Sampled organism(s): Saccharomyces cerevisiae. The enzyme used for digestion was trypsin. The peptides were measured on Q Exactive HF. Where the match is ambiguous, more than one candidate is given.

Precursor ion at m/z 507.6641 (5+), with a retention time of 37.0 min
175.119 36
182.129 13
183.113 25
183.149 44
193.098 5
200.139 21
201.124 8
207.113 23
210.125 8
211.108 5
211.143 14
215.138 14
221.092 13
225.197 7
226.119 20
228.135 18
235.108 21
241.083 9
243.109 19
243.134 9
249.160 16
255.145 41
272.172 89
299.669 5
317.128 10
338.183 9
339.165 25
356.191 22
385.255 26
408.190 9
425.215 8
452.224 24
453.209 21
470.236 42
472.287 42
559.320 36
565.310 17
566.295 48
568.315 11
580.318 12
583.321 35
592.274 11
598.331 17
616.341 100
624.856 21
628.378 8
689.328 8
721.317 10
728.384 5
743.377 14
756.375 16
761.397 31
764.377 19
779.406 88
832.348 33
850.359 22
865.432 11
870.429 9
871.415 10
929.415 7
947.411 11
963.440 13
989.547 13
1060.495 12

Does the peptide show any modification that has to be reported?
Nope.

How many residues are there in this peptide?
The peptide has 22 residues.

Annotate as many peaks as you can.
175.119: y1 | 183.113: int SL-H2O | 183.149: int PI-CO | 193.098: int YG-CO | 200.139: a2 | 201.124: int SL | 210.125: b2-H2O | 211.108: b2-NH3 | 211.143: int PI | 215.138: int LE-CO | 221.092: int YG | 228.135: b2 | 243.109: int QN | 243.134: int LE | 255.145: y2-NH3 | 272.172: y2 | 299.669: y6-H2O 2+ | 338.183: b3-H2O | 339.165: b3-NH3 | 356.191: b3 | 385.255: y3 | 452.224: b4-H2O | 453.209: b4-NH3 | 470.236: b4 | 472.287: y4 | 559.320: y5 | 565.310: b5-H2O | 566.295: b5-NH3 | 583.321: b5 | 598.331: y6-H2O | 616.341: y6 | 761.397: y7-H2O | 764.377: b13-H2O 2+ | 779.406: y7 | 989.547: y9

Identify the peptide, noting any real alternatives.
QVQNLLEEANKYDPIYGSSLPR
Match probability: 0.99

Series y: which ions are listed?
y1, y2, y3, y4, y5, y6, y7 and y9.

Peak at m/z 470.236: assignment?
You are looking at b4 at m/z 470.236, which corresponds to the first 4 residues (QVQN), charge 1+.

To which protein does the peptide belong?
Histone-lysine N-methyltransferase, H3 lysine-79 specific (DOT1, Q04089), residues 57 to 78.